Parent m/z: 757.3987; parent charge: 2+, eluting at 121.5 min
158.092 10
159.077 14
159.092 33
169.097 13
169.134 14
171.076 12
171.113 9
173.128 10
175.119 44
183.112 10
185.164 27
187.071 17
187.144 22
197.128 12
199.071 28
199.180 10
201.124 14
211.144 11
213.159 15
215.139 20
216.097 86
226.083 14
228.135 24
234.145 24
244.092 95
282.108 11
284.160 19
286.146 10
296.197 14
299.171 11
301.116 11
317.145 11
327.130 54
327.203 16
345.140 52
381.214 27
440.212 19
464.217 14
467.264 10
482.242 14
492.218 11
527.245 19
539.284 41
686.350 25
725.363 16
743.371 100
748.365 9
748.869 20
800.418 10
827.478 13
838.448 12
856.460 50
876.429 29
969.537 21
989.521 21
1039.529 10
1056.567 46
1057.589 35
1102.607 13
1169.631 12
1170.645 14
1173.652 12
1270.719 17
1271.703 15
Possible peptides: {"[Carbamidomethyl]-GETLSLIGFGTFSK": "more likely than not", "GE[Carbamidomethyl]TLSLIGFGTFSK": "less likely"}
The peaks do not settle the modification site.
Measured neutral mass: 1512.783 Da
Peak labels under the best match: 234.145 [y2+] | 381.214 [y3+] | 539.284 [y5+] | 686.350 [y6+] | 743.371 [y7+] | 856.460 [y8+] | 969.537 [y9+] | 1056.567 [y10+] | 1270.719 [y12+] | 244.092 [b2+] | 345.140 [b3+] | 725.363 [y7-H2O+] | 838.448 [y8-H2O+] | 1039.529 [y10-NH3+] | 226.083 [b2-H2O+] | 327.130 [b3-H2O+] | 440.212 [b4-H2O+] | 527.245 [b5-H2O+] | 216.097 [a2+] | 317.145 [a3+] | 159.077 [GT internal] | 171.113 [IG internal] | 173.128 [LS-CO internal] | 183.112 [LS-H2O internal] | 187.144 [TL-CO internal] | 197.128 [TL-H2O internal] | 201.124 [LS internal] | 215.139 [TL internal]

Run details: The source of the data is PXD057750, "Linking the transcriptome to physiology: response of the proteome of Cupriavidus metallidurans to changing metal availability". The sample was prepared from Cupriavidus metallidurans CH34. The proteins had been digested by trypsin. The measurements used Orbitrap Exploris 480 as the mass spectrometer and HCD for fragmentation.